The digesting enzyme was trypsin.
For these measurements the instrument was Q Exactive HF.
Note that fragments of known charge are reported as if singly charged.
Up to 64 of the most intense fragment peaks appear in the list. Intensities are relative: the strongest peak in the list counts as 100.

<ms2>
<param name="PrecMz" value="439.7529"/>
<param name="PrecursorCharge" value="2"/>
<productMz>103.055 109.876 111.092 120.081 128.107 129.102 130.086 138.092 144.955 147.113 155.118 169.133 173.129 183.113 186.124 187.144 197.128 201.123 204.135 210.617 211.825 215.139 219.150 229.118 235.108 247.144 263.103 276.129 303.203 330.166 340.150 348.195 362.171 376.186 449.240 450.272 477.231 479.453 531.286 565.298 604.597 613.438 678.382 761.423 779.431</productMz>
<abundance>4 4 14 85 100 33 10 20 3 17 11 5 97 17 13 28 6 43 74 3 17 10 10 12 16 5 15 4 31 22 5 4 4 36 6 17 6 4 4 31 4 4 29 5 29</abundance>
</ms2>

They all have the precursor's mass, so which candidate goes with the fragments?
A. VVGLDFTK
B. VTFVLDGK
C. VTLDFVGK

It is C, VTLDFVGK.

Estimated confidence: firm, 99%
Interpreted peaks: 120.081 imm(F), 129.102 y1-H2O, 130.086 y1-NH3, 147.113 y1, 173.129 a2, 183.113 b2-H2O, 186.124 y2-H2O, 187.144 internal-TL-CO, 197.128 internal-TL-H2O, 201.123 b2, 204.135 y2, 215.139 internal-TL, 219.150 internal-FV-CO, 229.118 internal-LD, 235.108 internal-DF-CO, 247.144 internal-FV, 263.103 internal-DF, 303.203 y3, 330.166 internal-TLD, 362.171 internal-DFV, 376.186 internal-LDF, 450.272 y4, 477.231 internal-TLDF, 565.298 y5, 678.382 y6, 761.423 y7-H2O, 779.431 y7